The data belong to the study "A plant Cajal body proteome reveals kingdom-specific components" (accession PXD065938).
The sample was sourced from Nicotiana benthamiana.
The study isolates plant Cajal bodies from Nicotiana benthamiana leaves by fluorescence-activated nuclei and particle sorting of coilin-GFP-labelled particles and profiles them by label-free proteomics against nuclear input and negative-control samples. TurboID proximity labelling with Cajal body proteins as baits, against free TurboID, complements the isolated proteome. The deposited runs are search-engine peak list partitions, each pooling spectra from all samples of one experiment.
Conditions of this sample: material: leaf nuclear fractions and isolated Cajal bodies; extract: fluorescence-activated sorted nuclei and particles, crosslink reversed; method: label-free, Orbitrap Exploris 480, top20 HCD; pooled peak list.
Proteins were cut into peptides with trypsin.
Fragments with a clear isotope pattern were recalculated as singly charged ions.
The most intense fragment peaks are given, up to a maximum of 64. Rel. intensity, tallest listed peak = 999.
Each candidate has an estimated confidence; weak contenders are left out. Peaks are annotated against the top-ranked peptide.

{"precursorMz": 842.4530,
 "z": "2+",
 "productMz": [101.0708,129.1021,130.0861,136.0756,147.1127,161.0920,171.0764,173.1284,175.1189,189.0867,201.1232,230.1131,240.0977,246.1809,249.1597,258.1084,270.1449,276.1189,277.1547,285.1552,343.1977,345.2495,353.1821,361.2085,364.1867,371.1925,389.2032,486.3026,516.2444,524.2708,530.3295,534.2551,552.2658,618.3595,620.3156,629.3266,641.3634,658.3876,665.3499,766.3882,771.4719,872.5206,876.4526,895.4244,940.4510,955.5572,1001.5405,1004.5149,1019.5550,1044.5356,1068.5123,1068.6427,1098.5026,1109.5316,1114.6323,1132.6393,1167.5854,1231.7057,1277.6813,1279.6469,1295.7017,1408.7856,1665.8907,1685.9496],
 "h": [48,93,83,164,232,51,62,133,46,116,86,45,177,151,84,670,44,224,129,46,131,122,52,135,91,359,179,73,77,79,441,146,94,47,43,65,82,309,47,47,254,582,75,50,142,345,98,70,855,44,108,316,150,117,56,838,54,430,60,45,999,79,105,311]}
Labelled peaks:
| m/z | ion |
|---|---|
| 147.1127 | y1 +K |
| 246.1809 | y2 +V |
| 345.2495 | y3 +V |
| 530.3295 | y5 +GQ |
| 658.3876 | y6 +Q |
| 771.4719 | y7 +L |
| 872.5206 | y8 +T |
| 1019.5550 | y9 +M[+15.9949] |
| 1132.6393 | y10 +L |
| 1295.7017 | y11 +Y |
| 1408.7856 | y12 +I |
| 189.0867 | b2 +TS |
| 276.1189 | b3 +S |
| 389.2032 | b4 +I |
| 552.2658 | b5 +Y |
| 665.3499 | b6 +L |
| 129.1021 | y1-H2O |
| 130.0861 | y1-NH3 |
| 641.3634 | y6-NH3 |
| 955.5572 | y9-CH4SO |
| 1001.5405 | y9-H2O |
| 1068.6427 | y10-CH4SO |
| 1114.6323 | y10-H2O |
| 1231.7057 | y11-CH4SO |
| 1277.6813 | y11-H2O |
| 171.0764 | b2-H2O |
| 258.1084 | b3-H2O |
| 371.1925 | b4-H2O |
| 534.2551 | b5-H2O |
| 895.4244 | b8-H2O |
| 161.0920 | a2 |
| 361.2085 | a4 |
| 524.2708 | a5 |
| 173.1284 | internal SI-CO |
| 201.1232 | internal SI |
| 249.1597 | internal IY-CO |
| 277.1547 | internal IY |
| 285.1552 | internal GQV |
| 343.1977 | internal TLQ |
| 364.1867 | internal SIY |
| 101.0708 | imm Q |
| 136.0756 | imm Y |
Sequences that fit:
1. TSSIYLM[+15.9949]TLQGQVVK, 99%
Monoisotopic mass: 1682.8913 Da; Precursor mass error: +0.1 ppm; Explained intensity: 83%